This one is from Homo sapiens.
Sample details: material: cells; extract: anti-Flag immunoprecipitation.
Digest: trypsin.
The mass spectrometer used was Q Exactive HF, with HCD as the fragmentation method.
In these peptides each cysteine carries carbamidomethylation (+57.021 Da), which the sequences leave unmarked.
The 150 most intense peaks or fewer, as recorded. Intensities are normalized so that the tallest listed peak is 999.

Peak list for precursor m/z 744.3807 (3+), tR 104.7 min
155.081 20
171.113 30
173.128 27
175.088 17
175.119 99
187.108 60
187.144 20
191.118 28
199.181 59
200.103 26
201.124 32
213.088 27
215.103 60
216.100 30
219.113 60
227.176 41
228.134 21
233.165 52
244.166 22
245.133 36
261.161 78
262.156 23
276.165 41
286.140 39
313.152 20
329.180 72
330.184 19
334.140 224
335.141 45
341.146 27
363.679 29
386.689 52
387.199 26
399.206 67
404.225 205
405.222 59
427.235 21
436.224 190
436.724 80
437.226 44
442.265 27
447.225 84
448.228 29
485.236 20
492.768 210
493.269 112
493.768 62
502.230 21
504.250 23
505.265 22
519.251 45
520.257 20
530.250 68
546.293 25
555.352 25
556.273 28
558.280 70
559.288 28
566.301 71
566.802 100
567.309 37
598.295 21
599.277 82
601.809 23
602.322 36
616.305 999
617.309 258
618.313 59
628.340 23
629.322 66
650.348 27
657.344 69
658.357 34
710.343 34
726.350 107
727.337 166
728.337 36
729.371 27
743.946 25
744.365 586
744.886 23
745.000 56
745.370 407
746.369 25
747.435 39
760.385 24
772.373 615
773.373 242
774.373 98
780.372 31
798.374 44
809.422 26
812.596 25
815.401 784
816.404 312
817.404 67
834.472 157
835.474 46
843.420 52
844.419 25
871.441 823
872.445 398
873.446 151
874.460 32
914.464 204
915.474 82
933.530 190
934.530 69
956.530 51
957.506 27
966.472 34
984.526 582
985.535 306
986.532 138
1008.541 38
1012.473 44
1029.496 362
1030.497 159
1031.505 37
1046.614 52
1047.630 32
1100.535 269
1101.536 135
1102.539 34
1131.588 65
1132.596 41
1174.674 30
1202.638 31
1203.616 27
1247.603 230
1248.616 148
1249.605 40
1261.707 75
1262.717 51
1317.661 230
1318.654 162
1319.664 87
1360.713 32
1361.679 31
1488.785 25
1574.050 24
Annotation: y1 +R = 175.119, y2 +T = 276.165, y3 +Q = 404.225, y4 +D = 519.251, y5 +P = 616.305, y7 +AQ = 815.401, y8 +V = 914.464, y9 +D = 1029.496, y10 +A = 1100.535, y11 +F = 1247.603, b2 +ML = 245.133, b7 = 772.373, b8 +V = 871.441, b9 +I = 984.526, b10 +F = 1131.588, b11 +A = 1202.638, b12 +D = 1317.661, y3-NH3 = 387.199, y4-NH3 = 502.230, y5-H2O = 598.295, y5-NH3 = 599.277, y6-H2O = 726.350, y6-NH3 = 727.337, y6-H2O²⁺ = 363.679, y7-NH3 = 798.374, y9-NH3 = 1012.473, b5-H2O = 558.280, b6-H2O = 657.344, a9 = 956.530, internal VA = 171.113, internal DV-CO = 187.108, internal FA-CO = 191.118, internal LI-CO = 199.181, internal AQ = 200.103, internal PD = 213.088, internal DV = 215.103, internal FA = 219.113, internal LI = 227.176, internal IF-CO = 233.165, internal IF = 261.161, internal ADV = 286.140, internal FAD = 334.140, internal QPD = 341.146, internal IFAD = 447.225, internal FAD M+1 = 335.141, internal IFAD M+1 = 448.228, y4 M+1 = 520.257, b5-H2O M+1 = 559.288, y5 M+1 = 617.309, y5 M+2 = 618.313, y6-NH3 M+1 = 728.337, b7 M+1 = 773.373, b7 M+2 = 774.373, y7 M+1 = 816.404, y7 M+2 = 817.404, b8 M+1 = 872.445, b8 M+2 = 873.446, y8 M+1 = 915.474, b9 M+1 = 985.535, b9 M+2 = 986.532, y9 M+1 = 1030.497, y9 M+2 = 1031.505, y10 M+1 = 1101.536, y10 M+2 = 1102.539, b10 M+1 = 1132.596, y11 M+1 = 1248.616, b12 M+1 = 1318.654, b12 M+2 = 1319.664
Likeliest peptide: MLIAM[Oxidation]VD[Dehydrated]VIFADVAQPDQTR
Confidence: about even, 40%
Runners-up: M[Oxidation]LIAMVD[Dehydrated]VIFADVAQPDQTR, less likely, 25%; anything else, less likely, 35%
Localization is not certain.
Measured neutral mass: 2230.120 Da